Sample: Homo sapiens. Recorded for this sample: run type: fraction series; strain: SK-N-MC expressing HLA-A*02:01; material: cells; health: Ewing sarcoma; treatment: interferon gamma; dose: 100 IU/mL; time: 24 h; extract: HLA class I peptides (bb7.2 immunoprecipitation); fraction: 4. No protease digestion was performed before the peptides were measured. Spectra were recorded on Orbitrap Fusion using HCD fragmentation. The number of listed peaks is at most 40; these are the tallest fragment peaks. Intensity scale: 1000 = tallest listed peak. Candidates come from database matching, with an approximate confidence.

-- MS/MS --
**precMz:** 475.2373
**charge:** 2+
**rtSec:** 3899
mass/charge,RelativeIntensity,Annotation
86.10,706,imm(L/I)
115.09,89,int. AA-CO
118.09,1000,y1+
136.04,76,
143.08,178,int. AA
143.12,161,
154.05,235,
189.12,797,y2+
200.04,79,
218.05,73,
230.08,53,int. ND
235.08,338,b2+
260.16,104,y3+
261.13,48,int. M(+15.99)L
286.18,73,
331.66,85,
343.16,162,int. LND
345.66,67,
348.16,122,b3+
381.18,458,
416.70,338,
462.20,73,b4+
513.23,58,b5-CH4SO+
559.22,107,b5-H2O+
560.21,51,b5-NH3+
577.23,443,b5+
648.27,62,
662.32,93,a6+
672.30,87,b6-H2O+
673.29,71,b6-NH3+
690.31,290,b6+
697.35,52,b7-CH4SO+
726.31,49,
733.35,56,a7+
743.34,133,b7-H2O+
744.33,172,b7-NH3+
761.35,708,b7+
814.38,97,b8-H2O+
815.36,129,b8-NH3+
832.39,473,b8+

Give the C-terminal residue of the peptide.
V (valine).

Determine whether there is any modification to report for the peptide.
Yes; oxidation on M2.

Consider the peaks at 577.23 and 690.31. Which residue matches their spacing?
The spacing comes out at 113.08. That corresponds to leucine or isoleucine (L/I), residue mass 113.08.

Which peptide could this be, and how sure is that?
SM(+15.99)LNDIAAV - 99%

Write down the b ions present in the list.
b2, b3, b4, b5, b6, b7 and b8.

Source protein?
Fatty acid synthase (FASN, P49327), residues 452 to 460.